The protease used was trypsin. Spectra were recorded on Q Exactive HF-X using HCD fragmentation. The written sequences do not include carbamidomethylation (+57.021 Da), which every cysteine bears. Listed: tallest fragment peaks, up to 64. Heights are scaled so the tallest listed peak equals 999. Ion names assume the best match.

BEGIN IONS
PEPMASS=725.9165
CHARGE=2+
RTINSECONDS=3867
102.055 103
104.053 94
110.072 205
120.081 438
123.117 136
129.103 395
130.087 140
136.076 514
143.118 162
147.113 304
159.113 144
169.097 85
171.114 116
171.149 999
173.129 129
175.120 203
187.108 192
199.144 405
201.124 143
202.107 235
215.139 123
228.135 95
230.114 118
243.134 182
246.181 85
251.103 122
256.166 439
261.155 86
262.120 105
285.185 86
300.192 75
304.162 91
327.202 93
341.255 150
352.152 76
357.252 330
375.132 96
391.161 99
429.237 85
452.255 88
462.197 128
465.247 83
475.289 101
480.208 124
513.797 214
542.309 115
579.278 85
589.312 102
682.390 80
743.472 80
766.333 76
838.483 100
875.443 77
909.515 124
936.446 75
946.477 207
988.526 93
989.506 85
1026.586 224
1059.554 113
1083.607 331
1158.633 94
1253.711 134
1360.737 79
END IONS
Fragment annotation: 147.113 -> y1 +K | 682.390 -> y6 | 838.483 -> y8 +GV | 909.515 -> y9 +A | 187.108 -> b2 +SV | 300.192 -> b3 +L | 429.237 -> b4 +E | 129.103 -> y1-18 | 130.087 -> y1-17 | 201.124 -> y2-17 | 169.097 -> b2-18 | 159.113 -> a2 | 102.055 -> Imm-E | 110.072 -> Imm-H
Peptide: SVLELAGVHDVLAK
Confidence in the match: 99%
Close rivals: nothing close
Elemental formula: C65H111N17O20; Calculated monoisotopic mass: 1449.8191 Da; Error: -0.5 ppm; Intensity explained: 20%; Backbone bonds with an ion: 7 of 13; Order not shown by the fragments: S1-V2, G7-V8, H9-A13